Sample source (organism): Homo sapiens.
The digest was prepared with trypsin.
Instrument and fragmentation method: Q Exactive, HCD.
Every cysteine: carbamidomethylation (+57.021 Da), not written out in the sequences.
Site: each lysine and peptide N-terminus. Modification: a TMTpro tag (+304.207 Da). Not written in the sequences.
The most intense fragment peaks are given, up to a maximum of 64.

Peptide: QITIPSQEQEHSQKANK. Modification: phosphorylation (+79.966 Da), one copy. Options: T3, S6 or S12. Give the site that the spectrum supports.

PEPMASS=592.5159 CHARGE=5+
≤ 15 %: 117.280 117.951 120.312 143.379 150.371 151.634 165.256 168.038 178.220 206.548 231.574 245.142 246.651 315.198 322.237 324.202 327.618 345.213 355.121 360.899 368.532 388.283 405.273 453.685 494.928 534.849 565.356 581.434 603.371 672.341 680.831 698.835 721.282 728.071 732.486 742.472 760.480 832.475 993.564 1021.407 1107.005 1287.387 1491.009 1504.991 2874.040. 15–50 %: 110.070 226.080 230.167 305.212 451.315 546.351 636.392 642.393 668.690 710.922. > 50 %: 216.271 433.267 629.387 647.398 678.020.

The observation of b3 at 647.398 and b4 at 760.480 is consistent with S6 and inconsistent with T3. Agreement with y6++ at 642.393 and y7++ at 710.922 is found for S6 but not for S12. The site of modification is S6; the peptide is QITIPS[+79.9663]QEQEHSQKANK.

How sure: 99%
Marked peaks:
110.070 imm H
305.212 tag ion
405.273 a1
433.267 b1
451.315 y1
534.849 y4++
546.351 b2
565.356 y2
629.387 b3-H2O
636.392 y3
642.393 y6++
647.398 b3
710.922 y7++
732.486 a4
742.472 b4-H2O
760.480 b4